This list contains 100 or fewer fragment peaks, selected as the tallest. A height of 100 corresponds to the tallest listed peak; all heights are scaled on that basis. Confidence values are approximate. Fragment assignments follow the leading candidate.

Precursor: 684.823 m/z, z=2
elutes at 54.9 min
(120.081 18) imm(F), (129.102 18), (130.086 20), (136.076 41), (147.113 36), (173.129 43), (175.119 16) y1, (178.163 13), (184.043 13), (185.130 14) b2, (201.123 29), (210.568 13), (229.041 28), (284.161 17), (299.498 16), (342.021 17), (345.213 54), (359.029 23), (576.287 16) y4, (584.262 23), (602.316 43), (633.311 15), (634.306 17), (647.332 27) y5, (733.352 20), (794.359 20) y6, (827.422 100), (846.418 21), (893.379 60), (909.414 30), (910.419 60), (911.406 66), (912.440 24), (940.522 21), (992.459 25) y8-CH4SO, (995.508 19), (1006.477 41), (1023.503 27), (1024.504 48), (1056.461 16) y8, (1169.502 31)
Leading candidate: LAQDFM(ox)AQC(cam)LR
Confidence: highly likely, 90%
Elemental formula: C57H93N17O18S2
Share of listed intensity explained: 13%
Taxon: Homo sapiens
Observed mass: 1367.631 Da
Stretches of unproven order: L1-A2, D4-F5, Q8-L10

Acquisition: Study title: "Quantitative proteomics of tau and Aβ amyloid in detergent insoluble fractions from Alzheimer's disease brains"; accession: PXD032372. The analysed material came from Homo sapiens. Sample conditions: material: frontal cortex; clinical group: Alzheimer's disease. Proteolytic enzyme: trypsin. Measured on Orbitrap Eclipse (HCD).